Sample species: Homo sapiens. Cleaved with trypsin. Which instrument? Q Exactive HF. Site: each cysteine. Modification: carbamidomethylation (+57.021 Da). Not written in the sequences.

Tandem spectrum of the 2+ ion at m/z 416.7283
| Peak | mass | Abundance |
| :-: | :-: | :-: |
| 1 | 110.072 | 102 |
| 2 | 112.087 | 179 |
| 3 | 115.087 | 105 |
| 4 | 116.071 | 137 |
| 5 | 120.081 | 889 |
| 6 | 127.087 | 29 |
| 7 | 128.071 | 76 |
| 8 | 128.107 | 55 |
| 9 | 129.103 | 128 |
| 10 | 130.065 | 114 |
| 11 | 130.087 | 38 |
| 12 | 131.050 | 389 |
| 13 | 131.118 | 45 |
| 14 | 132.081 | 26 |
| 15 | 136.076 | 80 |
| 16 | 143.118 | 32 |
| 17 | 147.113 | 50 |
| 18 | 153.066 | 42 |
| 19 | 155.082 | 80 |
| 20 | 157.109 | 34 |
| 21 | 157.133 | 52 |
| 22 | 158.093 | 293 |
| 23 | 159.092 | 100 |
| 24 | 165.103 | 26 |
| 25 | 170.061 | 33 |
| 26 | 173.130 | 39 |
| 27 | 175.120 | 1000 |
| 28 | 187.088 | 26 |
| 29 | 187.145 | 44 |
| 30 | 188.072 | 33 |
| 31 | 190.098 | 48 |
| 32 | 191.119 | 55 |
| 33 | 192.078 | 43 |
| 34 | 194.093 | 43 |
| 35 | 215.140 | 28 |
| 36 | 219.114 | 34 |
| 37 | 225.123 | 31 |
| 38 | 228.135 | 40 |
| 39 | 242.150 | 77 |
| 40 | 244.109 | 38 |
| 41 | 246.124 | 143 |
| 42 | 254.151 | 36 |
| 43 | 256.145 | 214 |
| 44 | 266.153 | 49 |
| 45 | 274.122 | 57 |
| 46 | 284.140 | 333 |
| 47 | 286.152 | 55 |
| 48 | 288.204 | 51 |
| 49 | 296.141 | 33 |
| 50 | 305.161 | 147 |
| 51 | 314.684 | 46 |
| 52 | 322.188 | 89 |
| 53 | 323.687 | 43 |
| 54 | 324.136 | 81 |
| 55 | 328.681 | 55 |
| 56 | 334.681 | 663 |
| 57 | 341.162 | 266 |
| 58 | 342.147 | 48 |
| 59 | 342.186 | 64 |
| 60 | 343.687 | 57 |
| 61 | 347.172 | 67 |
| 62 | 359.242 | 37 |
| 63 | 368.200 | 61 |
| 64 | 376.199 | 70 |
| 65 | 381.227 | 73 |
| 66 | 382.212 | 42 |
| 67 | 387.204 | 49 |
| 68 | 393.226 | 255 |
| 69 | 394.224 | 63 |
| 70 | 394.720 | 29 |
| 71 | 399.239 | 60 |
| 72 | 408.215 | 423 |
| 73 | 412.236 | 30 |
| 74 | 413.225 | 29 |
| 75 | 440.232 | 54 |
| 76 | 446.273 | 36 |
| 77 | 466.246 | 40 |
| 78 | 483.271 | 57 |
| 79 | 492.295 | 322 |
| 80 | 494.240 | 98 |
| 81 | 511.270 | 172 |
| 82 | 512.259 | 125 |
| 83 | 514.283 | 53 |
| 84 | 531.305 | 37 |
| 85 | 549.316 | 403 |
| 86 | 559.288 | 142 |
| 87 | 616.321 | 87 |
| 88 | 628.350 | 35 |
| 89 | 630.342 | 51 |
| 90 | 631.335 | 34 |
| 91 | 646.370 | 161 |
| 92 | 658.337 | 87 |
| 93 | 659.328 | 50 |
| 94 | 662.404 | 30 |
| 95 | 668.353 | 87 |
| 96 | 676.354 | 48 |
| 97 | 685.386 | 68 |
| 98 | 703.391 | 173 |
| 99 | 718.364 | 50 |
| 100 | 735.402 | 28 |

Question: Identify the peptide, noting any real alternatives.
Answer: GWPVAFR [high, 85%]; else WGPVAFR [very low, 10%]

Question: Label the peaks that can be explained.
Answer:
- y1, 175.12
- y2, 322.19
- y3, 393.23
- y4, 492.30
- b2, 244.11
- b3, 341.16
- b4, 440.23
- b5, 511.27
- b6, 658.34
- y1-H2O, 157.11
- y1-NH3, 158.09
- y2-NH3, 305.16
- y3-NH3, 376.20
- a4, 412.24
- a5, 483.27
- a6, 630.34
- precursor-NH3(2+), 408.22
- immonium R-NH3, 112.09
- immonium F, 120.08
- immonium W, 159.09

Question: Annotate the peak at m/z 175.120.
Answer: That's y1 at m/z 175.120, in other words the last residue (R), charge 1+.